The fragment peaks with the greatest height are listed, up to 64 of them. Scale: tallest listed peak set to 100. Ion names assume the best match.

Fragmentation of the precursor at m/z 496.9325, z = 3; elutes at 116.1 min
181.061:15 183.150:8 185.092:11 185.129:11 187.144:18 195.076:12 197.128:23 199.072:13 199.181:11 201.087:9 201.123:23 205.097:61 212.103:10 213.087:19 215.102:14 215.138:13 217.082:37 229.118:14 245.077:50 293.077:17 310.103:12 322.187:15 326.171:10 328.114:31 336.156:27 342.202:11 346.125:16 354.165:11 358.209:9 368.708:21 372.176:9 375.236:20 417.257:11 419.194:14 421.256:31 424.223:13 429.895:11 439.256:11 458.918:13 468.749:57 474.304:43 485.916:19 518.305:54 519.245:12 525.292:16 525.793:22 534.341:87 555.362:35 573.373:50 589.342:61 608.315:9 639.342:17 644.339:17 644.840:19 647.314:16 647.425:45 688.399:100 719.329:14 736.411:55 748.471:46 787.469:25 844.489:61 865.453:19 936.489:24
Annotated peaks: {"417.257": "y3 +NRK", "518.305": "y4 +T", "589.342": "y5 +A", "736.411": "y6 +F", "368.708": "y6(2+)", "865.453": "y7 +E", "936.489": "y8 +A", "468.749": "y8(2+)", "525.292": "y9(2+) +L", "639.342": "y11(2+) +DI", "458.918": "y12(3+) +P", "212.103": "b2 +NP", "424.223": "y7-H2O(2+)", "195.076": "b2-NH3", "310.103": "b3-NH3", "326.171": "int(PDI)", "342.202": "int(DIL)", "439.256": "int(PDIL)"}
Proposed sequence: NPDILAEFATNRK
Estimated confidence: 99%
Could also be: none
Modified residues: none
Elemental formula: C65H105N19O21
Calculated mass: 1487.7732 Da
Precursor error: +1.6 ppm
Share of listed intensity explained: 26%
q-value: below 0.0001
Source protein: Coenzyme A biosynthesis bifunctional protein CoaBC (dfp, Q8KFW3)
Location: 310-322
Taxon: Chlorobaculum tepidum
Precursor neutral mass: 1487.776 Da
Stretches of unproven order: D3-I4, N11-K13
Probable second peptide in the scan: FGVDVVSIR (2+, m/z 496.28): b2 205.097, y3 375.236, b4 419.194, y4 474.304, y5 573.373, y6 688.399, y7 787.469, y8 844.489

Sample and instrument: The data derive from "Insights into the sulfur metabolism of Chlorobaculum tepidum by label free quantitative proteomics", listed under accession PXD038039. The sample was taken from Chlorobaculum tepidum TLS. Label-free proteomics of the green sulfur bacterium Chlorobaculum tepidum at different metabolic states: sulfur production (10 h), start (20 h) and end (40 h) of sulfur consumption after incubation. Whole cell lysates and purified extracellular sulfur globules were analysed. Recorded for this sample: material: whole cell lysate; time: 40 hours post incubation. Digestion: trypsin. Fragmentation mode: HCD.